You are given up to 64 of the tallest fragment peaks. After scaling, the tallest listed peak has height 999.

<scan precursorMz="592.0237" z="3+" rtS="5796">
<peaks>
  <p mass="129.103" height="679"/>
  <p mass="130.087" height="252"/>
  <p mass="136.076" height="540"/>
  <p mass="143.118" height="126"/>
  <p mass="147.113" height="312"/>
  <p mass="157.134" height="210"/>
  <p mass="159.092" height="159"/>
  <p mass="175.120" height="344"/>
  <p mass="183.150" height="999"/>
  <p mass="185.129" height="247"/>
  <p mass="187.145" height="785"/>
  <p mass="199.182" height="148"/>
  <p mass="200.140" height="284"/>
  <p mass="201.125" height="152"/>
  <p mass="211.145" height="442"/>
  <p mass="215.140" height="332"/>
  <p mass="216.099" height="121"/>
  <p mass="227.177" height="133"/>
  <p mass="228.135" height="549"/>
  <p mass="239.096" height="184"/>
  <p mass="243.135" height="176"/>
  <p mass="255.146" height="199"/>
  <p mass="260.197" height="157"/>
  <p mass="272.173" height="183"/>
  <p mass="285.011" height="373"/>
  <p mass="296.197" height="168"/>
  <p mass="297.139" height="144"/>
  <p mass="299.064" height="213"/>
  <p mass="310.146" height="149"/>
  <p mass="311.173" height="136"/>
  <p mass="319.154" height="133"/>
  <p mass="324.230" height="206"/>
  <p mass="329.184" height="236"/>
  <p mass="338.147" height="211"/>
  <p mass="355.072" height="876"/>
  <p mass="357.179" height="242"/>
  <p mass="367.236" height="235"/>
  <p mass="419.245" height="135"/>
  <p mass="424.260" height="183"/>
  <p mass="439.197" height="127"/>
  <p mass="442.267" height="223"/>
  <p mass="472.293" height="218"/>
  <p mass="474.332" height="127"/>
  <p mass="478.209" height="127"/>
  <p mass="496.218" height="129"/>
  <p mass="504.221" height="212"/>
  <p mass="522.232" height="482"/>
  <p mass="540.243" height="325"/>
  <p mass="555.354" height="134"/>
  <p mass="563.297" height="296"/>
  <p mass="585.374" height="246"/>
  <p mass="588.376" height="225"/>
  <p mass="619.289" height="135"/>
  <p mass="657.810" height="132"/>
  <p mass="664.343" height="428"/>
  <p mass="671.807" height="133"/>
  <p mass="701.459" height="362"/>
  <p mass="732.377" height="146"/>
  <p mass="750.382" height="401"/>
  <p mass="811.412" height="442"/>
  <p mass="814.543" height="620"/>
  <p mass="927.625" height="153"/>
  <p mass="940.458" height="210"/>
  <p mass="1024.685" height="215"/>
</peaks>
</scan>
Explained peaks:
147.11,y1 +K
260.20,y2 +L
187.15,y3^2 +L
474.33,y4 +T
588.38,y5 +N
701.46,y6 +I
814.54,y7 +L
927.63,y8 +I
1024.69,y9 +P
338.15,b3 +EAH
439.20,b4 +T
540.24,b5 +T
319.15,b6^2 +P
750.38,b7 +I
129.10,y1-H2O
130.09,y1-NH3
522.23,b5-H2O
619.29,b6-H2O
310.15,b6-H2O^2
732.38,b7-H2O
311.17,int. INT-H2O
324.23,int. IPI
329.18,int. INT
442.27,int. LINT
Suggested sequence: EAHTTPIPILINTLLK, 99%
Modified residues: none | Monoisotopic mass: 1773.0400 Da | Error: +5.2 ppm | Bond coverage: 13 of 15 | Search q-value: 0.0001 | Residues the ladder does not order: E1-H3

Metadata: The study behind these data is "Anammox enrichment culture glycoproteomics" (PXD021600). Species listed for the study: Candidatus Kuenenia stuttgartensis and Candidatus Brocadia sapporoensis. Recorded for this sample: material: enrichment culture biomass. The digestion used trypsin. Data were collected with HCD fragmentation on Q Exactive.